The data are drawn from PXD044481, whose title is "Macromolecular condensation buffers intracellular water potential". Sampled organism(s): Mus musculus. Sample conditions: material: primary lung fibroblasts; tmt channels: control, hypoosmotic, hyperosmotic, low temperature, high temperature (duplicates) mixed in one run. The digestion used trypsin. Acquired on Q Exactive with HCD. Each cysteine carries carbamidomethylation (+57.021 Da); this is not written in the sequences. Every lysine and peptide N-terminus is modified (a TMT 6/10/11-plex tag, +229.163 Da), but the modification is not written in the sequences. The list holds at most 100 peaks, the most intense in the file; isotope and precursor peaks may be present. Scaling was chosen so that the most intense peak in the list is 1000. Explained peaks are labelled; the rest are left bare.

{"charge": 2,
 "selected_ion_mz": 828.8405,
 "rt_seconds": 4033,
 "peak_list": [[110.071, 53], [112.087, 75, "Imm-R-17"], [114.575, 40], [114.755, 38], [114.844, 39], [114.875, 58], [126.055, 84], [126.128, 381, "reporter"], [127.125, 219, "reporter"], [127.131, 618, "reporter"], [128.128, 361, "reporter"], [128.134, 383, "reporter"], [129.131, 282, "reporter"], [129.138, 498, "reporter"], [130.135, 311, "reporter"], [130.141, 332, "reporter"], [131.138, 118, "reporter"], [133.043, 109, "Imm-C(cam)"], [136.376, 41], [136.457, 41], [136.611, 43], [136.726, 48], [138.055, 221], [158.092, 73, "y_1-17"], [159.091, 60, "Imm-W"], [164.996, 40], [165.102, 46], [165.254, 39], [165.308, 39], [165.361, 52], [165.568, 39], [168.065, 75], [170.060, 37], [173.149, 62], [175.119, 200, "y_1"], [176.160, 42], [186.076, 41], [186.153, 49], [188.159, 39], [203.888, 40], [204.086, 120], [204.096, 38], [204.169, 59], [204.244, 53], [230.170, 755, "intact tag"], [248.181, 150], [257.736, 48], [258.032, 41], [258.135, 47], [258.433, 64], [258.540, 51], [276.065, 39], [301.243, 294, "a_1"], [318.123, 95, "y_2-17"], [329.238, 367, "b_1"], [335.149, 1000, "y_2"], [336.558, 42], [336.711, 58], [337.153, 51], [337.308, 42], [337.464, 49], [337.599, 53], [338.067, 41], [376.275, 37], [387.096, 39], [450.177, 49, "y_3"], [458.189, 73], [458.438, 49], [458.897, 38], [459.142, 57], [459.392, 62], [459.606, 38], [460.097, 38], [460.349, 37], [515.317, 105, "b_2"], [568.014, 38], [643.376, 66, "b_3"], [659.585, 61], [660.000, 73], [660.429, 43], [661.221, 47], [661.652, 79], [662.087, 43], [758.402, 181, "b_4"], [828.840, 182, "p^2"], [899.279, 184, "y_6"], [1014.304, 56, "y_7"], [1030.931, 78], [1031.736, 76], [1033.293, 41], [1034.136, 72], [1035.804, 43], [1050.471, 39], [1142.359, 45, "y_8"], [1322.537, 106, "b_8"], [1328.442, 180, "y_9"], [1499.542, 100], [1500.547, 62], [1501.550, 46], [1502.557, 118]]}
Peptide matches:
1) VWQDCCEDCR (high, 99%)
Modified residues: only the fixed ones
Molecular formula: C63[13C]4H102N19[15N]O23S3
Theoretical neutral mass: 1655.6693 Da
Mass error: -1.7 ppm
Explained intensity: 66%
Bonds covered: 7 of 9
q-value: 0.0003
Organism: Mus musculus
Precursor neutral mass: 1655.666 Da